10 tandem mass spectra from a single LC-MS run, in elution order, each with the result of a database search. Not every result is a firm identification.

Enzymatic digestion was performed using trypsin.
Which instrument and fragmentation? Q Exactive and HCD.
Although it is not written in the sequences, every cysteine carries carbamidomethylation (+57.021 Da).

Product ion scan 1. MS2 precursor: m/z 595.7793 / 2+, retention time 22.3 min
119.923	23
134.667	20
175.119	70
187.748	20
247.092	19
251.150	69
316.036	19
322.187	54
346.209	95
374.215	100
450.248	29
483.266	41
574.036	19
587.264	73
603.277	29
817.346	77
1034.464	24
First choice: RTSQDNN[+0.9840]GAAR [55%]
Interpreted peaks:
y1	175.119
y4	374.215
y6	603.277
y10	1034.464
b7	817.346
precursor-NH3(2+)	587.264

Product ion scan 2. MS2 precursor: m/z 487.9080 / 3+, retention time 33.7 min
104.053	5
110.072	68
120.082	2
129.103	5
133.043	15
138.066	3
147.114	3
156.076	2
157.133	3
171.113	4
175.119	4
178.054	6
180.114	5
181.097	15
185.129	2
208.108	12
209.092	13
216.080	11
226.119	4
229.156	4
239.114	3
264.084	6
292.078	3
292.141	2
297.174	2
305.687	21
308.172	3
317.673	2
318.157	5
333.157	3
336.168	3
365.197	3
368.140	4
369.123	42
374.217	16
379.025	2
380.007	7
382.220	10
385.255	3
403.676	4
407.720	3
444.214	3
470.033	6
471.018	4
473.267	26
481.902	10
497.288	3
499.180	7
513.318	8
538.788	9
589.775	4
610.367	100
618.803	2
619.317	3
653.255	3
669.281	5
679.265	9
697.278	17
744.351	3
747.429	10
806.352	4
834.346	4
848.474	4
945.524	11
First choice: QPCMPTHPQRPL [99%]
Share of listed intensity explained: 76%
Interpreted peaks:
y2	229.156
y3	385.255
y4	513.318
y5	610.367
y5(2+)	305.687
y6	747.429
y6(2+)	374.217
y7	848.474
y8	945.524
y8(2+)	473.267
y9(2+)	538.788
y10(2+)	618.803
b2	226.119
y5-NH3(2+)	297.174
b2-H2O	208.108
b2-NH3	209.092
b3-H2O	368.140
b3-NH3	369.123
b4-H2O	499.180
b6-H2O	697.278
b7-H2O	834.346
precursor-H2O(3+)	481.902
int(TH)	239.114
int(CM-CO)	264.084
int(CM)	292.078
int(PTH-H2O)	318.157
int(PTH)	336.168
int(PQR)	382.220
imm M	104.053
imm H	110.072
imm C(cam)	133.043

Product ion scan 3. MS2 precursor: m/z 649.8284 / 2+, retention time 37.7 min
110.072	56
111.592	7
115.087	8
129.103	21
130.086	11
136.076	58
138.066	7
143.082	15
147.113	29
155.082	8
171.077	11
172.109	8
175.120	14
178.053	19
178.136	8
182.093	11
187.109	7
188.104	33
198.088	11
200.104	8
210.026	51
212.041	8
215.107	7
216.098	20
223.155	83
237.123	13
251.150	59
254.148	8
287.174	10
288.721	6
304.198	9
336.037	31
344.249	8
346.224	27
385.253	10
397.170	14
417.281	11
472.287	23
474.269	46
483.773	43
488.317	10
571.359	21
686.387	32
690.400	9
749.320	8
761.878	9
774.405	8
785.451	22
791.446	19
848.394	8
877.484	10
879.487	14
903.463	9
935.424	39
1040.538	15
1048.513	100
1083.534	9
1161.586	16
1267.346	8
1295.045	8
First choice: HIISVCN[+0.9840]EIGR [98%]
Share of listed intensity explained: 38%
Interpreted peaks:
y1	175.120
y4	474.269
y6	749.320
y7	848.394
y8	935.424
y9	1048.513
y10	1161.586
b2	251.150
b3-H2O	346.224
a2	223.155
imm H	110.072

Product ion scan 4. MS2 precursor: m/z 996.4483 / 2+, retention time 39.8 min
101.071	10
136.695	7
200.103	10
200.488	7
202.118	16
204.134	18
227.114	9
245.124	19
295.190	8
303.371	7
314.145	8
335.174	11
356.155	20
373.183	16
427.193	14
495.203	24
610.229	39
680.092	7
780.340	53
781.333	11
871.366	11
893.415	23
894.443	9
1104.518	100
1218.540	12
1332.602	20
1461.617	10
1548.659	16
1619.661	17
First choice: SRQ[+0.9840]ASENNPNLGIDCMGK [90%]
Share of listed intensity explained: 72%
Interpreted peaks:
y2	204.134
y3	335.174
y4	495.203
y5	610.229
y7	780.340
y8	893.415
y10	1104.518
y11	1218.540
y12	1332.602
y14	1548.659
b3	373.183
b2-NH3	227.114
b3-NH3	356.155
b4-NH3	427.193
b8-NH3	871.366

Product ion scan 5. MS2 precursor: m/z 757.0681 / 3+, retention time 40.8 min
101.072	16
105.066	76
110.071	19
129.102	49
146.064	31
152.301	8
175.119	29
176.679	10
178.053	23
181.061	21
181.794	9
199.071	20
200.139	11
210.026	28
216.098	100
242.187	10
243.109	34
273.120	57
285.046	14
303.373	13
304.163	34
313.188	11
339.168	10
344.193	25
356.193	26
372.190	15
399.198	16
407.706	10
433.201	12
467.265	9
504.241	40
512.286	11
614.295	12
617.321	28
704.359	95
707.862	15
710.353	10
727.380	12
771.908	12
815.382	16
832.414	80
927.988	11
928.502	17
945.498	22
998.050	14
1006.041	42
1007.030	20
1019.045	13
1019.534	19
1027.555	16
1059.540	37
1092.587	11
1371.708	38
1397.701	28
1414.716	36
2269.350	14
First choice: SQGVNQLKPTR[+0.9840]NLQSIAEER [90%]
Share of listed intensity explained: 62%
Interpreted peaks:
y1	175.119
y2	304.163
y3	433.201
y4	504.241
y5	617.321
y6	704.359
y7	832.414
y8	945.498
y9	1059.540
y12	1414.716
y12(2+)	707.862
y13(2+)	771.908
y18(2+)	1027.555
b2	216.098
b3	273.120
b4	372.190
b6	614.295
b7	727.380
y7-NH3	815.382
y7-H2O(2+)	407.706
y12-NH3	1397.701
y18-NH3(2+)	1019.045
b2-NH3	199.071
b7-NH3	710.353
a4	344.193
int(LK)	242.187
int(NQ)	243.109
int(NQL)	356.193
int(QGVN)	399.198
imm Q	101.072

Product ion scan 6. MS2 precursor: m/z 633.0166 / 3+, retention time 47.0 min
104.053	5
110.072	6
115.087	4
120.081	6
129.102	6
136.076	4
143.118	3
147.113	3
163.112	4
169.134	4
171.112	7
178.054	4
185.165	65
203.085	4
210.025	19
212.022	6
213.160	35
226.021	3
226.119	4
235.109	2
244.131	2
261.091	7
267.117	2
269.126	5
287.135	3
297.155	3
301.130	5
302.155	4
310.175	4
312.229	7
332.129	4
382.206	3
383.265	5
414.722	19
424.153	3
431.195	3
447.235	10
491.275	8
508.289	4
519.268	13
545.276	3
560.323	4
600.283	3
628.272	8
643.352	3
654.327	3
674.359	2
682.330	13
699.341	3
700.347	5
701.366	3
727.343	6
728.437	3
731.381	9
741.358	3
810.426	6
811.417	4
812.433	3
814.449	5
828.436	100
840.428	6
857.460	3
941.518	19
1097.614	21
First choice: VIVAMERGVIPGNLHYK as its M+1 isotope [90%]
Share of listed intensity explained: 74%
Interpreted peaks:
y1	147.113
y2	310.175
y3	447.235
y4	560.323
y5	674.359
y6	731.381
y7	828.436
y7(2+)	414.722
y8	941.518
y10	1097.614
b2	213.160
b3	312.229
b4	383.265
b6	643.352
y1-H2O	129.102
y7-NH3	811.417
a2	185.165
int(VA-CO)	143.118
int(VA)	171.112
int(AM)	203.085
int(ME)	261.091
int(PGN)	269.126
int(HY)	301.130
int(VAM)	302.155
int(AME)	332.129
int(IPGN)	382.206
int(VAME)	431.195
int(PGNLH)	519.268
int(PGNLHY)	682.330
imm M	104.053
imm H	110.072
imm Y	136.076

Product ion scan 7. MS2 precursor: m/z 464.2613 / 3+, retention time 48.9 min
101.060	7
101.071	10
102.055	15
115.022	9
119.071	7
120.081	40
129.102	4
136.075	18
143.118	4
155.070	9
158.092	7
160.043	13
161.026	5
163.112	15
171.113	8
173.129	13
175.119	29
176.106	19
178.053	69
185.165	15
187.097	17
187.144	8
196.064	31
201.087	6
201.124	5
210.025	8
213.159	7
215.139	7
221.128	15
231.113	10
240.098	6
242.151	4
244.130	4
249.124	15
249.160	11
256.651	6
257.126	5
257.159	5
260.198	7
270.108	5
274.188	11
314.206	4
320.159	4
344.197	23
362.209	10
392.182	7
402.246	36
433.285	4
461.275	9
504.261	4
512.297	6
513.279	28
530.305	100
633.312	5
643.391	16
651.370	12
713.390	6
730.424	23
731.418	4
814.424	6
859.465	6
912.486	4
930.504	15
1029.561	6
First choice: FTIVAESLQQVR [99%]
Share of listed intensity explained: 63% | Protein's organism: Homo sapiens
Interpreted peaks:
y1	175.119
y2	274.188
y3	402.246
y4	530.305
y5	643.391
y6	730.424
y7	859.465
y8	930.504
y9	1029.561
b2	249.124
b3	362.209
b4	461.275
y1-NH3	158.092
y2-NH3	257.159
y4-H2O	512.297
y4-NH3	513.279
y6-NH3	713.390
y8-H2O	912.486
b2-H2O	231.113
b3-H2O	344.197
a2	221.128
a4	433.285
int(VA-CO)	143.118
int(VA)	171.113
int(SL-CO)	173.129
int(IV-CO)	185.165
int(TI-CO)	187.144
int(AE)	201.087
int(SL)	201.124
int(IV)	213.159
int(TI)	215.139
int(LQ)	242.151
int(QQ)	257.126
int(TIV)	314.206
imm Q	101.071
imm E	102.055
imm F	120.081

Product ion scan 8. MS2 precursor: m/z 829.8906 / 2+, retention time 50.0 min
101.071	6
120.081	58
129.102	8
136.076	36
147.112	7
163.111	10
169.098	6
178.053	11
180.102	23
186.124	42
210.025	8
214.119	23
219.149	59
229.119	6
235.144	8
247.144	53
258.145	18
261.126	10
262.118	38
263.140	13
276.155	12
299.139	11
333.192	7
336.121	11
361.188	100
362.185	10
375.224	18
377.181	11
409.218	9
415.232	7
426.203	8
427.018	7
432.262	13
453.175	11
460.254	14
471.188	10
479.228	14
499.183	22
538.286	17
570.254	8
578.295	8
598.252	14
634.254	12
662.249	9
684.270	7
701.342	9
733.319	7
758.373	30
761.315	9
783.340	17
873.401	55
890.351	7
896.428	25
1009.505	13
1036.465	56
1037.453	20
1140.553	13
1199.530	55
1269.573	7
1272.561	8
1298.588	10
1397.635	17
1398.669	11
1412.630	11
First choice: VFNVYYN[+0.9840]GYYVEK [99%]
Share of listed intensity explained: 69%
Interpreted peaks:
y1	147.112
y2	276.155
y3	375.224
y4	538.286
y5	701.342
y6	758.373
y7	873.401
y8	1036.465
y9	1199.530
y10	1298.588
y11	1412.630
b2	247.144
b3	361.188
b4	460.254
y1-H2O	129.102
y2-H2O	258.145
a2	219.149
a3	333.192
a4	432.262
int(NV-CO)	186.124
int(NV)	214.119
int(VE)	229.119
int(VY-CO)	235.144
int(FN)	262.118
int(VY)	263.140
int(YN[+0.9840]G)	336.121
int(NVY)	377.181
int(VYY)	426.203
int(YYN[+0.9840]G)	499.183
imm F	120.081
imm Y	136.076

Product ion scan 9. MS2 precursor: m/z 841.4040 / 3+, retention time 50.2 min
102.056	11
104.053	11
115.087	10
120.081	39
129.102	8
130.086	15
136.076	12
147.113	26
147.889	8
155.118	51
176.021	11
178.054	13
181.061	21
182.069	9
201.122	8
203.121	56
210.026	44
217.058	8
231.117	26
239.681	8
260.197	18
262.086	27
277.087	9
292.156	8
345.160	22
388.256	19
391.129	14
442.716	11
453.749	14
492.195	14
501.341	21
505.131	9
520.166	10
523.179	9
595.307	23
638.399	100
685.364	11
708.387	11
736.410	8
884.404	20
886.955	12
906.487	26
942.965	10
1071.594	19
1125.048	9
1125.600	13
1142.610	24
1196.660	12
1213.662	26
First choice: VMNM[+15.9949]EESTNGSLAAEFR[+0.9840]HLQLK [90%]
Share of listed intensity explained: 54% | Protein's organism: Homo sapiens
Interpreted peaks:
y1	147.113
y2	260.197
y3	388.256
y4	501.341
y5	638.399
y8	1071.594
y10	1213.662
b2	231.117
b3	345.160
b4	492.195
y1-H2O	129.102
y1-NH3	130.086
y9-NH3	1125.600
a2	203.121
int(SL)	201.122
int(NM[+15.9949])	262.086
int(M[+15.9949]E)	277.087
int(NM[+15.9949]E)	391.129
imm E	102.056
imm M	104.053
imm F	120.081

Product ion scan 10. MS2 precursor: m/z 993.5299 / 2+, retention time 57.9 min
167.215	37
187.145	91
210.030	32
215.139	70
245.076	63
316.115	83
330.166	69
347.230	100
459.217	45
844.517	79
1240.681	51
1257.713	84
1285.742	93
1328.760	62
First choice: TLDEAQAGDQLGALVR[+0.9840]SIK [40%]
Interpreted peaks:
y3	347.230
y8	844.517
y12	1257.713
y13	1328.760
b2	215.139
b3	330.166
b4	459.217
y12-NH3	1240.681
a2	187.145
int(DE)	245.076
int(DEA)	316.115